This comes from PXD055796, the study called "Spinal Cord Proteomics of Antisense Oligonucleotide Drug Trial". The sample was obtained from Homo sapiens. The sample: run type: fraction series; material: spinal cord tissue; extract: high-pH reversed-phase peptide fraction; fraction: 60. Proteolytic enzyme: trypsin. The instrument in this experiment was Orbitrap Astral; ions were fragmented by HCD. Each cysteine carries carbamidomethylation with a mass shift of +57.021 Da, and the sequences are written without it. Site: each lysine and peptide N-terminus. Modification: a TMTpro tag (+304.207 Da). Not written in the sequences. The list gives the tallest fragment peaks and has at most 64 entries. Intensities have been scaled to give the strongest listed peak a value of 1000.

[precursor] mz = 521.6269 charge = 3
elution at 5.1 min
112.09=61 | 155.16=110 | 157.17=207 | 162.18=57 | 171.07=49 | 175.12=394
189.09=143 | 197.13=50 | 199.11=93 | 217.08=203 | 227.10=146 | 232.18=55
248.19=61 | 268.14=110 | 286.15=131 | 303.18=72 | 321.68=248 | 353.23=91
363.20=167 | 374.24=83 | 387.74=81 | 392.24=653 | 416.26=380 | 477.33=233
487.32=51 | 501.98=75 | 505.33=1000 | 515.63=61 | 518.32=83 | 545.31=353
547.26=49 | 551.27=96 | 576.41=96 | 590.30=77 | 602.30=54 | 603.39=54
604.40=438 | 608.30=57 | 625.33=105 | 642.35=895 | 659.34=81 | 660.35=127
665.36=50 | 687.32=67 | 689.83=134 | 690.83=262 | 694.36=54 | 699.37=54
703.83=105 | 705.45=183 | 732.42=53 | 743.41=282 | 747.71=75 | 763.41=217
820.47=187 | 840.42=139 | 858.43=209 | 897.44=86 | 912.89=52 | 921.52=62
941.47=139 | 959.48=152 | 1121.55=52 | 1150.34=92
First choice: SIVTDTPELQR - confident
Molecular formula: C61[13C]7H116N16[15N]2O23
Calculated monoisotopic mass: 1561.8636 Da
Bonds covered: 10 of 10
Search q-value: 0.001
From protein: Isoform 2 of Nebulette (NEBL, O76041-2)
Location: 99-109
Taxon: Homo sapiens
Labelled peaks: 505.33 b2; 642.35 y5; 392.24 b1; 604.40 b3; 175.12 y1; 416.26 y3; 545.31 y4; 743.41 y6; 321.68 y5(2+); 477.33 a2; 858.43 y7; 217.08 int(TD); 820.47 b5; 705.45 b4; 363.20 y6-H2O(2+); 959.48 y8; 227.10 int(PE); 189.09 int(TD-CO); 840.42 y7-H2O; 941.47 y8-H2O; 286.15 y2-NH3; 625.33 y5-NH3; 576.41 a3; 199.11 int(TP); 303.18 y2; 921.52 b6; 515.63 parent-H2O(3+); 112.09 immonium R-NH3; 487.32 b2-H2O